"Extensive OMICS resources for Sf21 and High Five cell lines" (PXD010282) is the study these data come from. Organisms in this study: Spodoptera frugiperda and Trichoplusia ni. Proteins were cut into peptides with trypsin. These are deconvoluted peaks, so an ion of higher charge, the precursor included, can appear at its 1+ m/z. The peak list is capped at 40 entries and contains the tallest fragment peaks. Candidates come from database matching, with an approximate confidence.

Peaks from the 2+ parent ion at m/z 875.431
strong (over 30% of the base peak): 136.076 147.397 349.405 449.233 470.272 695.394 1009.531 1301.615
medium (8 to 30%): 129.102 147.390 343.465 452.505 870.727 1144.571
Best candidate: RLAEPQWQYENTSK [probable]
Modified residues: none
Theoretical neutral mass: 1748.8482 Da
Intensity explained: 47%
Bonds covered: 4 of 13
Protein's organism: Trichoplusia ni
Order taken from the database: R1-E4, P5-Q6, W7-Q8, Y9-E10, N11-K14
Identified fragments:
- 449.233: y4
- 470.272: b4
- 695.394: b6
- 1009.531: b8
- 1301.615: b10
- 129.102: y1-H2O
- 136.076: Y immonium